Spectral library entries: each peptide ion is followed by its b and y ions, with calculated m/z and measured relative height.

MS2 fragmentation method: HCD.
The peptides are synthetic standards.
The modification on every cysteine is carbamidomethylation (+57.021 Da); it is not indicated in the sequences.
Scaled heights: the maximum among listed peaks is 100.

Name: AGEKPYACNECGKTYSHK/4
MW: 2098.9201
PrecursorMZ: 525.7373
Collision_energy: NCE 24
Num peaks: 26
129.066 12 b2+
147.113 2 y1+
258.108 2 b3+
323.663 3 b6++
359.182 9 b7++
386.203 1 b4+
408.521 1 y10+++
439.197 4 b8++
461.864 13 y11+++
485.543 6 y12+++
490.735 6 y8++
496.219 2 b9++
555.256 8 y9++
572.249 5 y14+++
612.277 33 y10++
614.947 10 y15+++
635.315 2 y5+
646.320 14 b6+
651.945 14 b17+++
657.961 34 y16+++
676.968 100 y17+++
692.293 36 y11++
717.357 12 b7+
727.811 9 y12++
857.869 15 y14++
877.387 2 b8+

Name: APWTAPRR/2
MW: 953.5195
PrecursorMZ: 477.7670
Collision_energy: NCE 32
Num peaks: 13
169.097 21 b2+
175.119 31 y1+
300.682 4 y5++
355.176 7 b3+
393.722 22 y6++
428.273 15 y3+
442.248 100 y7++
456.224 5 b4+
499.310 13 y4+
527.261 2 b5+
600.358 29 y5+
780.415 9 b7+
786.437 22 y6+

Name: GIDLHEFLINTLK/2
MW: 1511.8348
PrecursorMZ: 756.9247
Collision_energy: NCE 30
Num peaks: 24
147.113 43 y1+
171.113 62 b2+
260.197 29 y2+
286.140 100 b3+
361.245 22 y3+
399.224 7 b4+
475.287 33 y4+
536.283 43 b5+
557.816 74 y9++
588.372 22 y5+
614.358 35 y10++
627.330 16 b11++
665.325 33 b6+
671.872 43 y11++
701.456 15 y6+
812.394 18 b7+
848.524 42 y7+
925.478 33 b8+
977.567 70 y8+
1038.562 26 b9+
1114.625 49 y9+
1152.605 17 b10+
1253.652 12 b11+
1342.737 10 y11+

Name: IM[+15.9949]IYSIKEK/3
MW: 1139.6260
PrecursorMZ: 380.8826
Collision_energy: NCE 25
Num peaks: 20
147.113 14 y1+
202.629 2 y3++
259.171 3 y4++
261.127 47 b2+
276.155 16 y2+
302.687 5 y5++
374.211 13 b3+
384.219 23 y6++
404.250 32 y3+
433.246 1 b7++
440.761 44 y7++
497.768 1 b8++
514.278 100 y8++
517.334 14 y4+
537.274 4 b4+
604.366 65 y5+
624.306 4 b5+
737.390 1 b6+
767.430 79 y6+
880.514 5 y7+

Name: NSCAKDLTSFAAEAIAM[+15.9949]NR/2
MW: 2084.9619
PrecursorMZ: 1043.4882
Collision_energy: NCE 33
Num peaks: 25
175.119 31 y1+
202.082 25 b2+
289.162 9 y2+
362.113 84 b3+
433.150 44 b4+
436.197 17 y3+
507.234 57 y4+
561.245 7 b5+
620.318 25 y5+
676.272 100 b6+
691.356 37 y6+
789.356 57 b7+
820.398 35 y7+
827.417 63 y15++
890.404 20 b8+
891.435 56 y8+
942.951 10 y17++
962.472 68 y9+
977.436 9 b9+
1109.541 49 y10+
1195.541 10 b11+
1196.573 76 y11+
1297.620 100 y12+
1410.705 45 y13+
1525.732 48 y14+